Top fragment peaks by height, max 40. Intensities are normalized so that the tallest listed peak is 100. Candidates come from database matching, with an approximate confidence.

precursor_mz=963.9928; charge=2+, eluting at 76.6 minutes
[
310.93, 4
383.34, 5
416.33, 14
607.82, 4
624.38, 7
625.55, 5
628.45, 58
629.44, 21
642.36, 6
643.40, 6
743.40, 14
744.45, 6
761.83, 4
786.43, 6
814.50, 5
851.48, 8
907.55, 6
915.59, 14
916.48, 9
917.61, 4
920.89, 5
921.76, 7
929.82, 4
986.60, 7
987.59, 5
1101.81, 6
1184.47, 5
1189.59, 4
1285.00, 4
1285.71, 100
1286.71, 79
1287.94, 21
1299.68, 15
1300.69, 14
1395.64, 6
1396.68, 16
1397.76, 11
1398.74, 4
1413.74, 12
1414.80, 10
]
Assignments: 416.33 y4, 628.45 y6 +PD, 743.40 y7 +D, 814.50 y8 +A, 915.59 y9 +T, 986.60 y10 +A, 1285.71 y13 +PSD, 1413.74 y14 +Q, 907.55 y18²⁺, 642.36 b6, 1299.68 b13, 1395.64 y14-H2O, 383.34 b4-H2O, 624.38 b6-H2O, 1396.68 b14 or y14-NH3, 629.44 y6 13C, 744.45 y7 13C, 916.48 y9 13C, 987.59 y10 13C, 1286.71 y13 13C, 1300.69 b13 13C, 1414.80 y14 13C
Ranked matches:
- ILSSIQPSDATADPDAGLR, probability 99%
Modifications: none; Theoretical neutral mass: 1925.9694 Da; Precursor error: +0.8 ppm; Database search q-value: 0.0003; Measured neutral mass: 1925.971 Da; Order taken from the database: L2-I5, P7-D9, P14-D15, A16-R19

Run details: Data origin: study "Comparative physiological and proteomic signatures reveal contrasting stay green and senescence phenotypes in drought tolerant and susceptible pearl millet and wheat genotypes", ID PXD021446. Organisms in this study: Triticum aestivum and [Pennisetum] glaucum subsp. monodii. Experimental condition: extract: total protein, SDS-PAGE pre-fractionated, in-gel tryptic digest. Peptides were produced with trypsin as the protease. Instrument: LTQ Orbitrap Elite, CID. MS2 resolution: low (0.5 m/z tolerance).